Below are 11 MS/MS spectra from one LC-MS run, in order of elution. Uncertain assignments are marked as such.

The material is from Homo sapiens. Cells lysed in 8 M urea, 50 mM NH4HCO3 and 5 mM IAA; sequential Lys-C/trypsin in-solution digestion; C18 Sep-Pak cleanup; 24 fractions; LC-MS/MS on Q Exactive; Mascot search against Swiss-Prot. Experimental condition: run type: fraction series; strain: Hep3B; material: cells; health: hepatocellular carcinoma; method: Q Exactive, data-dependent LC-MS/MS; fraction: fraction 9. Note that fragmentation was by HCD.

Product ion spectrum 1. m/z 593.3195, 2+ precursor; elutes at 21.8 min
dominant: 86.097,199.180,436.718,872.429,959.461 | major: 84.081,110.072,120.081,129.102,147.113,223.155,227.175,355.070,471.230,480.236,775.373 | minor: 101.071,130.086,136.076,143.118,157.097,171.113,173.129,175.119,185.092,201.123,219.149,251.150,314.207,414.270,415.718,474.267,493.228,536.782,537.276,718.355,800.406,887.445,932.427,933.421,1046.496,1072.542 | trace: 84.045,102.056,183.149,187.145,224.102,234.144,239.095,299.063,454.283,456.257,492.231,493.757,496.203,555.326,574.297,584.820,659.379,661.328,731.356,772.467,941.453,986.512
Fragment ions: 147.113 -> y(1) | 414.270 -> y(4) | 574.297 -> y(5) | 661.328 -> y(6) | 718.355 -> y(7) | 775.373 -> y(8) | 872.429 -> y(9) | 436.718 -> y(9)++ | 959.461 -> y(10) | 480.236 -> y(10)++ | 1072.542 -> y(11) | 227.175 -> b(2) | 314.207 -> b(3) | 129.102 -> y(1)-H2O | 130.086 -> y(1)-NH3 | 941.453 -> y(10)-H2O | 471.230 -> y(10)-H2O++ | 199.180 -> a(2) | 157.097 -> SP-CO internal | 173.129 -> LS-CO internal | 185.092 -> SP internal | 201.123 -> LS internal | 84.081 -> imm K-NH3 | 86.097 -> imm L/I
Peptide call: ILSPGGSC(cam)GPIK
Estimated confidence: almost certain
Competing matches: none

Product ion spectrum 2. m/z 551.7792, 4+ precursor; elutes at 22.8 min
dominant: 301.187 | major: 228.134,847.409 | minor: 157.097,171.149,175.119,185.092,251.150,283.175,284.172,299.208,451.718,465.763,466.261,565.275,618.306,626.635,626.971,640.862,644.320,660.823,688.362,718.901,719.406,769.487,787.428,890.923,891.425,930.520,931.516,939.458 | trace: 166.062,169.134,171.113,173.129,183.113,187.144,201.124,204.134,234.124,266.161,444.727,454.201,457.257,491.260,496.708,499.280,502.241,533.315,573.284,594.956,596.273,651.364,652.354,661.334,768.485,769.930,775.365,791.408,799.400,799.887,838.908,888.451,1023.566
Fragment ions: 284.172 -> y(2) | 688.362 -> y(6) | 787.428 -> y(7) | 1023.566 -> y(9) | 660.823 -> y(11)++ | 847.409 -> y(14)++ | 565.275 -> y(14)+++ | 890.923 -> y(15)++ | 939.458 -> y(16)++ | 626.635 -> y(16)+++ | 228.134 -> b(3) | 266.161 -> y(2)-H2O | 626.971 -> y(16)+++ isotope | 891.425 -> y(15)++ isotope
Peptide call: AGVVPSPFEHC(cam)HVVTTTTHK
Estimated confidence: highly likely
Competing matches: none

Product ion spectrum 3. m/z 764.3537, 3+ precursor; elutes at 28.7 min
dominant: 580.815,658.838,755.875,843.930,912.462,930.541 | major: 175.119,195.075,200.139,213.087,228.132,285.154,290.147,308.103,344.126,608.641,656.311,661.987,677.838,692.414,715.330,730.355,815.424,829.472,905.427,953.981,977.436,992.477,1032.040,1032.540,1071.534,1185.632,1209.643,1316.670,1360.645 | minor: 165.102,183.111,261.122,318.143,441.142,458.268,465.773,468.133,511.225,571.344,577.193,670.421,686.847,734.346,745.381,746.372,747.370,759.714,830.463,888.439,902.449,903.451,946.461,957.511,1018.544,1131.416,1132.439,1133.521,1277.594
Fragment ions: 175.119 -> y(1) | 580.815 -> y(9)++ | 686.847 -> y(11)++ | 730.355 -> y(12)++ | 815.424 -> y(14)++ | 843.930 -> y(15)++ | 912.462 -> y(16)++ | 608.641 -> y(16)+++ | 992.477 -> y(17)++ | 661.987 -> y(17)+++ | 715.330 -> y(18)+++ | 308.103 -> b(2) | 468.133 -> b(3) | 1131.416 -> b(10) | 902.449 -> y(7)-NH3 | 677.838 -> y(11)-H2O++ | 903.451 -> y(16)-H2O++ | 228.132 -> GGL internal
Peptide call: FC(cam)C(cam)HGGLSPDLQSMEQIRR
Estimated confidence: highly likely
Competing matches: none

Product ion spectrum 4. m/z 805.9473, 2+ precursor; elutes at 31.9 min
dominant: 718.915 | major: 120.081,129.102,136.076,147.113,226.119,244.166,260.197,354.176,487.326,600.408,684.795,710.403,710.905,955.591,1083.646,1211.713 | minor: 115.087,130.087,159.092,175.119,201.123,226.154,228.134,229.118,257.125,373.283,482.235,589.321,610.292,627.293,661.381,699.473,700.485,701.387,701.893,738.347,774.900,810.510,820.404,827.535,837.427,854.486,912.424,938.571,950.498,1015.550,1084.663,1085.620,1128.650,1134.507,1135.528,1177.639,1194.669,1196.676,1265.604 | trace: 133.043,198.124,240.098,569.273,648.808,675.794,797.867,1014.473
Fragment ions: 147.113 -> y(1) | 260.197 -> y(2) | 373.283 -> y(3) | 487.326 -> y(4) | 600.408 -> y(5) | 699.473 -> y(6) | 827.535 -> y(7) | 955.591 -> y(8) | 1083.646 -> y(9) | 1211.713 -> y(10) | 718.915 -> y(12)++ | 912.424 -> b(8) | 129.102 -> y(1)-H2O | 130.087 -> y(1)-NH3 | 810.510 -> y(7)-NH3 | 938.571 -> y(8)-NH3 | 1194.669 -> y(10)-NH3 | 710.403 -> y(12)-NH3++ | 198.124 -> PQ-CO internal | 226.119 -> PQ internal | 228.134 -> QV internal | 257.125 -> QQ internal | 354.176 -> PQQ internal | 482.235 -> PQQQ internal | 610.292 -> PQQQQ internal | 710.905 -> y(12)-NH3++ isotope
Peptide call: SSPQQQQQVLNILK
Estimated confidence: almost certain
Competing matches: none

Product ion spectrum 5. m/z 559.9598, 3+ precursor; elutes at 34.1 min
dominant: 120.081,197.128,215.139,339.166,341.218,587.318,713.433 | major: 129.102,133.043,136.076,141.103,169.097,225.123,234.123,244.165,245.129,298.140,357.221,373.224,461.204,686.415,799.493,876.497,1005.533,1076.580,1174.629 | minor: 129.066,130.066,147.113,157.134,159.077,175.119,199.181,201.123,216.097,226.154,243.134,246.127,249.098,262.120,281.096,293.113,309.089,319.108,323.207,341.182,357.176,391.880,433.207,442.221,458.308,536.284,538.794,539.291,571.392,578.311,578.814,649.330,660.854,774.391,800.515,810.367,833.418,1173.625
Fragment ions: 147.113 -> y(1) | 244.165 -> y(2) | 341.218 -> y(3) | 713.433 -> y(6) | 357.221 -> y(6)++ | 876.497 -> y(7) | 1005.533 -> y(8) | 1076.580 -> y(9) | 538.794 -> y(9)++ | 1173.625 -> y(10) | 587.318 -> y(10)++ | 660.854 -> y(11)++ | 243.134 -> b(2) | 357.176 -> b(3) | 129.102 -> y(1)-H2O | 226.154 -> y(2)-H2O | 323.207 -> y(3)-H2O | 578.311 -> y(10)-H2O++ | 225.123 -> b(2)-H2O | 339.166 -> b(3)-H2O | 215.139 -> a(2) | 141.103 -> PA-CO internal | 169.097 -> PA internal | 234.123 -> NF-CO internal | 245.129 -> FP internal | 262.120 -> NF internal | 293.113 -> EY internal | 298.140 -> PAE internal | 373.224 -> PFK internal | 461.204 -> PAEY internal | 536.284 -> YPFK internal | 120.081 -> imm F | 136.076 -> imm Y | 539.291 -> y(9)++ isotope | 578.814 -> y(10)-H2O++ isotope | 1174.629 -> y(10) isotope
Peptide call: EINFPAEYPFKPPK with an M+1 precursor
Estimated confidence: highly likely
Competing matches: none

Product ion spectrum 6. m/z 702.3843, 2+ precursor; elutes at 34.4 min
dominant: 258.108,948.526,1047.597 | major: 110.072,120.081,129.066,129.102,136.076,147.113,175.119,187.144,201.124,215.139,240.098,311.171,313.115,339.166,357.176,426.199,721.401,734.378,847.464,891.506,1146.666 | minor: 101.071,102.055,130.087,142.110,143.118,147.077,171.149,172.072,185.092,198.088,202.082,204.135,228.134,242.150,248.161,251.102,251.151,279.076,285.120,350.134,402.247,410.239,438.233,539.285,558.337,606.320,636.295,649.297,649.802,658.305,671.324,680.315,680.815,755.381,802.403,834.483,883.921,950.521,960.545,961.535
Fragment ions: 175.119 -> y(1) | 402.247 -> y(3) | 558.337 -> y(5) | 721.401 -> y(6) | 834.483 -> y(7) | 891.506 -> y(8) | 948.526 -> y(9) | 1047.597 -> y(10) | 1146.666 -> y(11) | 258.108 -> b(2) | 357.176 -> b(3) | 240.098 -> b(2)-H2O | 339.166 -> b(3)-H2O | 438.233 -> b(4)-H2O | 102.055 -> a(1) | 228.134 -> QV internal | 101.071 -> imm Q | 136.076 -> imm Y
Peptide call: EQVVGGIYGVLNR
Estimated confidence: almost certain
Competing matches: none

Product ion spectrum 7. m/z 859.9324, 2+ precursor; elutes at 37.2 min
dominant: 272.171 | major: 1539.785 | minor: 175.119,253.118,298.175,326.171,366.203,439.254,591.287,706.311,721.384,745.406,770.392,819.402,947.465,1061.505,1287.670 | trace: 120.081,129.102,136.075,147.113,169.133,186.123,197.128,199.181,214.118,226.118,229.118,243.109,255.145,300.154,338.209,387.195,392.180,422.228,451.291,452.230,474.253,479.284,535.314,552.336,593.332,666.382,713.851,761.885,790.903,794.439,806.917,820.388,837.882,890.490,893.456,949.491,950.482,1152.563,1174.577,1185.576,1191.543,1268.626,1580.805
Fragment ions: 175.119 -> y(1) | 272.171 -> y(2) | 387.195 -> y(3) | 591.287 -> y(5) | 706.311 -> y(6) | 819.402 -> y(7) | 947.465 -> y(8) | 1061.505 -> y(9) | 1174.577 -> y(10) | 1287.670 -> y(11) | 1185.576 -> b(10) | 255.145 -> y(2)-NH3 | 229.118 -> LD internal | 243.109 -> NQ internal | 120.081 -> imm F
Peptide call: (ac)-M(ox)LELINQLDGFDPR
Estimated confidence: highly likely
Competing matches: none

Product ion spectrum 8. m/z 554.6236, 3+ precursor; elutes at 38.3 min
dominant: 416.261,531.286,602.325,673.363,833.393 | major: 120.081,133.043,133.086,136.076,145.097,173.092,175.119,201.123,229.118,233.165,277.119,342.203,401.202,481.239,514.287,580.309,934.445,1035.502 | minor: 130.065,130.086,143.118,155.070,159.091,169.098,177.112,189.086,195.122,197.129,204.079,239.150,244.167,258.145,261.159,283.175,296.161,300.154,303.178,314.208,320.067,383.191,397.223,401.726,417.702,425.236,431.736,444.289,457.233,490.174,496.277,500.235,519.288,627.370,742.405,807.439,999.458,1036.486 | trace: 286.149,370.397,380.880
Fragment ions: 175.119 -> y(1) | 303.178 -> y(2) | 416.261 -> y(3) | 531.286 -> y(4) | 602.325 -> y(5) | 673.363 -> y(6) | 833.393 -> y(7) | 934.445 -> y(8) | 173.092 -> b(2) | 401.202 -> b(4) | 514.287 -> b(5) | 627.370 -> b(6) | 286.149 -> y(2)-NH3 | 383.191 -> b(4)-H2O | 496.277 -> b(5)-H2O | 145.097 -> a(2) | 201.123 -> ID-CO internal | 229.118 -> ID internal | 300.154 -> AID internal | 342.203 -> IDI internal | 133.043 -> imm C(cam)
Peptide call: TAIDILTTC(cam)AADIQR
Estimated confidence: almost certain
Competing matches: none

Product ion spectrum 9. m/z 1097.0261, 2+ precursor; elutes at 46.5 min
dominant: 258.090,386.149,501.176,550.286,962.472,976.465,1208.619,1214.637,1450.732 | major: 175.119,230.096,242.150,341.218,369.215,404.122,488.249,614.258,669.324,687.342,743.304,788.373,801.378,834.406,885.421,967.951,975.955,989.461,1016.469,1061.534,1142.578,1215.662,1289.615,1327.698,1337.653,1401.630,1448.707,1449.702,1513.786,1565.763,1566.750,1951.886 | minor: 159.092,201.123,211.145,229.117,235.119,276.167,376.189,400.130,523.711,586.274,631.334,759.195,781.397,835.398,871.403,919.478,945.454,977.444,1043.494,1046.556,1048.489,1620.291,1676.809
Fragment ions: 550.286 -> y(5) | 687.342 -> y(6) | 834.406 -> y(7) | 962.472 -> y(8) | 1061.534 -> y(9) | 1208.619 -> y(10) | 1337.653 -> y(11) | 669.324 -> y(11)++ | 1450.732 -> y(12) | 1565.763 -> y(13) | 975.955 -> y(16)++ | 242.150 -> b(3) | 945.454 -> y(8)-NH3 | 1676.809 -> y(14)-NH3 | 369.215 -> PTGI internal | 376.189 -> EFV internal | 386.149 -> PC(cam)Q internal | 404.122 -> C(cam)QD internal | 501.176 -> PC(cam)QD internal | 614.258 -> PC(cam)QDL internal | 743.304 -> PC(cam)QDLE internal | 976.465 -> y(16)++ isotope
Peptide call: AGLPC(cam)QDLEFVQFHPTGIY with an M+1 precursor
Estimated confidence: more likely than not
Competing matches: AGLPC(cam)Q(deam)DLEFVQFHPTGIY (less likely)
A deamidated peptide is hard to tell from a heavier isotope of the unmodified one.

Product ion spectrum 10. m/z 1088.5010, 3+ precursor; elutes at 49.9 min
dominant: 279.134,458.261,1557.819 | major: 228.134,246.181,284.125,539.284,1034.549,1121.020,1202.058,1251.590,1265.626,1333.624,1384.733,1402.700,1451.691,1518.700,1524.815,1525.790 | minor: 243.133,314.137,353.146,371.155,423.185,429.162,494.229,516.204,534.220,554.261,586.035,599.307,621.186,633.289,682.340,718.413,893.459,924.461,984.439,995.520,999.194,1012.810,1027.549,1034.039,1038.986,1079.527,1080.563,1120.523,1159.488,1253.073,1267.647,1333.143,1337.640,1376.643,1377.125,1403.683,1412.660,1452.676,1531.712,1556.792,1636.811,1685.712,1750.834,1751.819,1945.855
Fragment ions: 246.181 -> y(2) | 458.261 -> y(4) | 718.413 -> y(6) | 1265.626 -> y(11) | 1402.700 -> y(12) | 1038.986 -> y(18)++ | 1120.523 -> y(19)++ | 1202.058 -> y(20)++ | 1251.590 -> y(21)++ | 1376.643 -> y(23)++ | 423.185 -> b(4)-H2O | 494.229 -> b(5)-H2O | 284.125 -> PDA internal | 371.155 -> PDAS internal | 534.220 -> PDASY internal | 633.289 -> PDASYV internal
Peptide call: LN(deam)PDASYVYYC(cam)ANETVHGVEFDFIPDVK
Estimated confidence: about even
Competing matches: LNPDASYVYYC(cam)AN(deam)ETVHGVEFDFIPDVK (less likely); LNPDASYVYYC(cam)ANETVHGVEFDFIPDVK with an M+1 precursor (less likely)

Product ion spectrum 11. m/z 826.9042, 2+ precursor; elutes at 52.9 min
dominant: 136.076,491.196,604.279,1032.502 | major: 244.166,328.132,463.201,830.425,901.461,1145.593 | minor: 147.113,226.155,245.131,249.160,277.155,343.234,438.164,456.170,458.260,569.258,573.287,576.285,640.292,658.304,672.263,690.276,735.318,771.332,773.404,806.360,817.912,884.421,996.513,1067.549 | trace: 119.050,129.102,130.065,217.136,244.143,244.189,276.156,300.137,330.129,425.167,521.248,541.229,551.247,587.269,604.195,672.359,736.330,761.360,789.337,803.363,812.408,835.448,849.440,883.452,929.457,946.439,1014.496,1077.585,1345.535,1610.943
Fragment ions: 147.113 -> y(1) | 244.166 -> y(2) | 343.234 -> y(3) | 458.260 -> y(4) | 573.287 -> y(5) | 672.359 -> y(6) | 773.404 -> y(7) | 830.425 -> y(8) | 901.461 -> y(9) | 1032.502 -> y(10) | 1145.593 -> y(11) | 129.102 -> y(1)-H2O | 226.155 -> y(2)-H2O | 812.408 -> y(8)-H2O | 883.452 -> y(9)-H2O | 1014.496 -> y(10)-H2O | 217.136 -> IM-CO internal | 245.131 -> IM internal | 249.160 -> LY-CO internal | 277.155 -> LY internal | 330.129 -> VDD internal | 136.076 -> imm Y
Peptide call: C(cam)ALYIMAGTVDDVPK
Estimated confidence: almost certain
Competing matches: none